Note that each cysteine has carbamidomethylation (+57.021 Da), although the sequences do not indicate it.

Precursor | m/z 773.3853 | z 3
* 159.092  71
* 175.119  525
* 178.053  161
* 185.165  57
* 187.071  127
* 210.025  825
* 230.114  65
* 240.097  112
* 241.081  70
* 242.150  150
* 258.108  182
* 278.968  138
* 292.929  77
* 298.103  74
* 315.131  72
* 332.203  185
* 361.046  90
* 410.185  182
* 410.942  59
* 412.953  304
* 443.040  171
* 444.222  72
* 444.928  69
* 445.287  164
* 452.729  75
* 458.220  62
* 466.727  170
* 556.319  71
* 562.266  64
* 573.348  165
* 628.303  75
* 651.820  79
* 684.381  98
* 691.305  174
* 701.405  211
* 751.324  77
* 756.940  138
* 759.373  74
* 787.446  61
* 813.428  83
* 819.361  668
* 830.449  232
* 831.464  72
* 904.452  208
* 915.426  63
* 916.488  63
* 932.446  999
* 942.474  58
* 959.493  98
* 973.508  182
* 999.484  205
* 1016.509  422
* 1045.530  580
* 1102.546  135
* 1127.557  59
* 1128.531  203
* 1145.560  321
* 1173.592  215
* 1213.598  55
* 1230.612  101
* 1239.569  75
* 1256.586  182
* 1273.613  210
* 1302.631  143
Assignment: FREEEQLLQEGEEQQLR(+0.98)R
Certainty: 85%
Not ruled out: FREEEQLLQEGEEQQLRR(+0.98) (5%)
Elemental formula: C97H156N30O36; Matched intensity: 69%; Source protein: Trichohyalin (TCHH, Q07283); Position in protein: 1669-1686; Organism: Homo sapiens
Labelled peaks, taking the likeliest candidate: y1 = 175.119, internal EG = 187.071, internal EQ-CO = 230.114, internal EQ-H2O = 240.097, internal QL = 242.150, internal EQ = 258.108, internal QEG = 315.131, y2 = 332.203, b6²⁺ = 410.185, y3 = 445.287, b7²⁺ = 466.727, y4-NH3 = 556.319, b4 = 562.266, y4 = 573.348, y10-H2O²⁺ = 628.303, b10²⁺ = 651.820, y5-NH3 = 684.381, b5 = 691.305, y5 = 701.405, y6-NH3 = 813.428, b6 = 819.361, y6 = 830.449, a7 = 904.452, b7-NH3 = 915.426, b7 = 932.446, y7 = 959.493, y8-NH3 = 999.484, y8 = 1016.509, b8 = 1045.530, y9-NH3 = 1128.531, y9 = 1145.560, b9 = 1173.592, y10-NH3 = 1256.586, y10 = 1273.613, b10 = 1302.631

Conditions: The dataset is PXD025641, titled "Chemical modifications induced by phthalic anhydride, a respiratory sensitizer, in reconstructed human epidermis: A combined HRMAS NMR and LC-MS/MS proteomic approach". Sample source (organism): Homo sapiens. The sample: material: reconstructed human epidermis. The peptides come from proteins digested with trypsin. Measurements were performed with Q Exactive HF as the instrument.